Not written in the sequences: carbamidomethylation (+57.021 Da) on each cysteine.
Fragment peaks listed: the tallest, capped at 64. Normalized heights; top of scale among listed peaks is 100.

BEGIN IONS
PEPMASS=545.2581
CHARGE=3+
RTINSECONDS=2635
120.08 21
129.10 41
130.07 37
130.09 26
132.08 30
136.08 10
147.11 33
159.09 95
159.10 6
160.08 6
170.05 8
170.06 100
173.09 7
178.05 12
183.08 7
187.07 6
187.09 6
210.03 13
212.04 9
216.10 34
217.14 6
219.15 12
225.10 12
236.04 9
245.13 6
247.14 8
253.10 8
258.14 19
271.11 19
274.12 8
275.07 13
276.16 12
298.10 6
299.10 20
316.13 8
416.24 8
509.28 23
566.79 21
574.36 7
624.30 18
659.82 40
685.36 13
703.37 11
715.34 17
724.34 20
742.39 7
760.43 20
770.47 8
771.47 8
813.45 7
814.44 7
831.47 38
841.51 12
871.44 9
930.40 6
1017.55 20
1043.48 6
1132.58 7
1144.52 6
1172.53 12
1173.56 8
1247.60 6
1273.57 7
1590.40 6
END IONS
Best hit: WEADDWATRGGIEK [medium, 75%] or WEADDWATRGGLEK [very low, 20%]
The I/L forms fit the peaks equally well.
Precursor neutral mass: 1632.752 Da
Fragment annotation (best match): {"Imm-W": 159.09, "y1-H2O": 129.10, "y12++": 659.82, "y8": 831.47, "y1": 147.11, "y1-NH3": 130.09, "y9++": 509.28, "y10++": 566.79, "y9": 1017.55, "y7": 760.43, "y13++": 724.34, "y2-H2O": 258.14, "y11++": 624.30, "y13-H2O++": 715.34, "y2": 276.16, "y8++": 416.24, "b2": 316.13, "int(AT)": 173.09, "y8-H2O": 813.45, "y10": 1132.58, "y8-NH3": 814.44, "y11": 1247.60, "int(AD)": 187.07}

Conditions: Sample origin: Arabidopsis thaliana. Recorded for this sample: strain: Col-0; material: seedlings; time: 2 weeks old. The proteins had been digested by trypsin. Fragmentation was carried out by HCD, with Q Exactive as the instrument.